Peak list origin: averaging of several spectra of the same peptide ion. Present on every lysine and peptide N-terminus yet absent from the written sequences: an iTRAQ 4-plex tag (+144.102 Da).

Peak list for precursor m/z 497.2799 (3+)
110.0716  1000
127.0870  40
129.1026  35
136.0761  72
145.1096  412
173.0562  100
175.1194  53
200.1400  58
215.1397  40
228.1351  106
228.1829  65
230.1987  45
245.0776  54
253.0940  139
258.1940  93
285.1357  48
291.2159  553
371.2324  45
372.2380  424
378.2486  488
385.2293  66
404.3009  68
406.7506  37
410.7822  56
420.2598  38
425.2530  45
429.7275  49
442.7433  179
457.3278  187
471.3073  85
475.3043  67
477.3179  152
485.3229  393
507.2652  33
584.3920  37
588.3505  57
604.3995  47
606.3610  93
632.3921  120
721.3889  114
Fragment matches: y1+ 291.2159, y2+ 378.2486, y3+ 477.3179, y4+ 606.3610, y5+ 721.3889, y6++ 429.7275, b1+ 258.1940, b2+ 372.2380, b3+ 485.3229, b4+ 632.3921, b5++ 385.2293, b6++ 442.7433, b7++ 507.2652, y4-H2O+ 588.3505, a1+ 230.1987, a3+ 457.3278, a4+ 604.3995, internal NI-CO 200.1400, internal NI 228.1351, internal DE 245.0776, internal HD 253.0940, internal FH 285.1357, imm H 110.0716, intact tag 145.1096
Likeliest peptide: INIFHDEVSK
Confidence: near certain, 99%
Formula: C62[13C]6H108N16[15N]2O19
Theoretical neutral mass: 1488.8180 Da
Intensity explained: 85%
Bond coverage: 9 of 9

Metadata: Source species: Plasmodium falciparum. Peptides were fragmented with HCD.